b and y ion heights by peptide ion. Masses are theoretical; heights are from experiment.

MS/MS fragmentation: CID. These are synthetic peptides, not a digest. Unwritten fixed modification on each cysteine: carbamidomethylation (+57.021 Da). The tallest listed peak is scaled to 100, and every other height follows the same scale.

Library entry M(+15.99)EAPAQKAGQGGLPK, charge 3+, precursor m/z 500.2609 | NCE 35
mass=244.166 intensity=3 annotation=y2
mass=277.085 intensity=13 annotation=b2
mass=348.122 intensity=19 annotation=b3
mass=364.208 intensity=3 annotation=y8++
mass=386.687 intensity=2 annotation=b7++
mass=414.271 intensity=1 annotation=y4
mass=422.205 intensity=3 annotation=b8++
mass=428.256 intensity=3 annotation=y9++
mass=450.716 intensity=5 annotation=b9++
mass=471.293 intensity=3 annotation=y5
mass=492.285 intensity=2 annotation=y10++
mass=516.212 intensity=1 annotation=b5
mass=527.804 intensity=2 annotation=y11++
mass=571.767 intensity=2 annotation=b12++
mass=576.330 intensity=100 annotation=y12++
mass=599.351 intensity=2 annotation=y6
mass=611.849 intensity=54 annotation=y13++
mass=628.309 intensity=4 annotation=b13++
mass=644.271 intensity=2 annotation=b6
mass=656.373 intensity=5 annotation=y7
mass=676.370 intensity=8 annotation=y14++
mass=727.410 intensity=5 annotation=y8

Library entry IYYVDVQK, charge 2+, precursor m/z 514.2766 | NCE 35
mass=277.155 intensity=31 annotation=b2
mass=374.240 intensity=2 annotation=y3
mass=376.203 intensity=2 annotation=y6++
mass=440.218 intensity=7 annotation=b3
mass=457.735 intensity=2 annotation=y7++
mass=489.267 intensity=6 annotation=y4
mass=539.286 intensity=2 annotation=b4
mass=588.335 intensity=14 annotation=y5
mass=654.313 intensity=1 annotation=b5
mass=751.398 intensity=100 annotation=y6
mass=881.440 intensity=2 annotation=b7
mass=914.462 intensity=6 annotation=y7

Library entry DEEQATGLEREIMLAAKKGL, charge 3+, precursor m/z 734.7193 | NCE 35
mass=245.077 intensity=18 annotation=b2
mass=317.218 intensity=11 annotation=y3
mass=374.119 intensity=14 annotation=b3
mass=416.260 intensity=11 annotation=y8++
mass=445.313 intensity=11 annotation=y4
mass=472.802 intensity=7 annotation=y9++
mass=502.178 intensity=18 annotation=b4
mass=516.350 intensity=25 annotation=y5
mass=537.323 intensity=7 annotation=y10++
mass=565.260 intensity=14 annotation=b10++
mass=573.215 intensity=18 annotation=b5
mass=587.388 intensity=43 annotation=y6
mass=615.374 intensity=29 annotation=y11++
mass=629.781 intensity=32 annotation=b11++
mass=674.263 intensity=21 annotation=b6
mass=679.895 intensity=32 annotation=y12++
mass=686.323 intensity=39 annotation=b12++
mass=700.472 intensity=50 annotation=y7
mass=751.843 intensity=11 annotation=b13++
mass=764.948 intensity=54 annotation=y14++
mass=808.385 intensity=21 annotation=b14++
mass=815.471 intensity=71 annotation=y15++
mass=831.512 intensity=43 annotation=y8
mass=843.904 intensity=14 annotation=b15++
mass=844.368 intensity=18 annotation=b8
mass=850.990 intensity=100 annotation=y16++
mass=879.422 intensity=21 annotation=b16++
mass=915.019 intensity=39 annotation=y17++
mass=943.470 intensity=25 annotation=b17++
mass=944.596 intensity=14 annotation=y9
mass=973.411 intensity=11 annotation=b9
mass=979.541 intensity=89 annotation=y18++
mass=1007.517 intensity=21 annotation=b18++
mass=1036.028 intensity=46 annotation=b19++
mass=1044.062 intensity=4 annotation=y19++
mass=1073.639 intensity=4 annotation=y10
mass=1258.555 intensity=11 annotation=b11
mass=1371.639 intensity=7 annotation=b12

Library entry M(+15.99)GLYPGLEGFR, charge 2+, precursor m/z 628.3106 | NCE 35
mass=205.064 intensity=8 annotation=b2
mass=318.148 intensity=35 annotation=b3
mass=379.209 intensity=4 annotation=y3
mass=388.208 intensity=3 annotation=y7++
mass=469.740 intensity=2 annotation=y8++
mass=481.212 intensity=29 annotation=b4
mass=508.251 intensity=4 annotation=y4
mass=578.264 intensity=1 annotation=b5
mass=678.357 intensity=3 annotation=y6
mass=748.370 intensity=2 annotation=b7
mass=775.410 intensity=100 annotation=y7
mass=877.412 intensity=3 annotation=b8
mass=938.473 intensity=54 annotation=y8
mass=1051.557 intensity=3 annotation=y9
mass=1081.502 intensity=2 annotation=b10
mass=1108.579 intensity=1 annotation=y10